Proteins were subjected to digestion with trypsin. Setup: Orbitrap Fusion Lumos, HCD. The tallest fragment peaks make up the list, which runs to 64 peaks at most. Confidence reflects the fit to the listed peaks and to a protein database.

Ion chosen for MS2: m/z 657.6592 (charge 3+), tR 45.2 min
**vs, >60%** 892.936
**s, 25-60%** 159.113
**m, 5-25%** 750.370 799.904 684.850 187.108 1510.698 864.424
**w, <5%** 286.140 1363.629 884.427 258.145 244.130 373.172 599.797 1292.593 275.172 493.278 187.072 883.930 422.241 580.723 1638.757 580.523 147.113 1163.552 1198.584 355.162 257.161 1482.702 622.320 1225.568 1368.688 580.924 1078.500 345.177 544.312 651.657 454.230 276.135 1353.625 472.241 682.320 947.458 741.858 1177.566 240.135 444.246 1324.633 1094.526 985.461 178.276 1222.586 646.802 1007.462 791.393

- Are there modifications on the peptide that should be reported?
  None to report.

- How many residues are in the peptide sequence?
  Number of residues: 18.

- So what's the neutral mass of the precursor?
  1969.956 Da, which is the difference m/z − 1.00728 multiplied by 3.

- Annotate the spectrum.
  147.113 y1 +K, 275.172 y2 +Q, 422.241 y3 +F, 493.278 y4 +A, 622.320 y5 +E, 985.461 y8 +SFE, 1198.584 y10 +GR, 599.797 y10²⁺, 1368.688 y12 +GI, 684.850 y12²⁺, 750.370 y13²⁺ +M, 799.904 y14²⁺ +V, 864.424 y15²⁺ +E, 892.936 y16²⁺ +G, 187.108 b2 +SV, 244.130 b3 +G, 373.172 b4 +E, 472.241 b5 +V, 257.161 y2-H2O, 258.145 y2-NH3, 1482.702 y13-NH3, 741.858 y13-NH3²⁺, 791.393 y14-NH3²⁺, 883.930 y16-H2O²⁺, 884.427 y16-NH3²⁺, 355.162 b4-H2O, 454.230 b5-H2O, 159.113 a2, 345.177 a4, 444.246 a5, 651.657 parent-H2O³⁺, 187.072 int. GE, 276.135 int. FQ, 286.140 int. VGE

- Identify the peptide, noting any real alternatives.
  SVGEVMGIGRSFEEAFQK
Est. probability: 99%

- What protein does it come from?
  Multifunctional protein CAD (CAD, P27708, Homo sapiens), residues 761 to 778 (not unique: other genes encoding it, 1).